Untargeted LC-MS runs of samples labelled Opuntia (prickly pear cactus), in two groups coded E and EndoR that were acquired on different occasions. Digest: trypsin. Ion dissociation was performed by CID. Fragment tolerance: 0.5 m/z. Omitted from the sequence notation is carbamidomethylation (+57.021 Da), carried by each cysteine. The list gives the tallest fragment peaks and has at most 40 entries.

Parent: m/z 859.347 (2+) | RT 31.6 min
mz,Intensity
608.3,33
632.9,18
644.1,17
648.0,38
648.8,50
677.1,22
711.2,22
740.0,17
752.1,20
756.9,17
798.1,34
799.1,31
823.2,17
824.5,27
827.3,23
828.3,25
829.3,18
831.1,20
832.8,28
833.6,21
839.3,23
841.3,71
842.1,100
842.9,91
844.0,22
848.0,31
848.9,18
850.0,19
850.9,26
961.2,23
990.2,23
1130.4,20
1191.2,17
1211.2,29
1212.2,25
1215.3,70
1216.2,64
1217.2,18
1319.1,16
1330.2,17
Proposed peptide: GPEEDNDYSSTNDFK (prob. 0.90)
Formula: C71H100N18O32
Calculated monoisotopic mass: 1716.6751 Da
Order not fixed by the main ion series: G1-D7, S10-K15
Explained peaks:
| m/z | ion |
|---|---|
| 711.2 | y6 |
| 740.0 | b7-NH3 |
| 756.9 | b7 |
| 798.1 | y7 |
| 850.0 | p-H2O(2+) |
| 961.2 | y8 |
| 990.2 | b9-NH3 |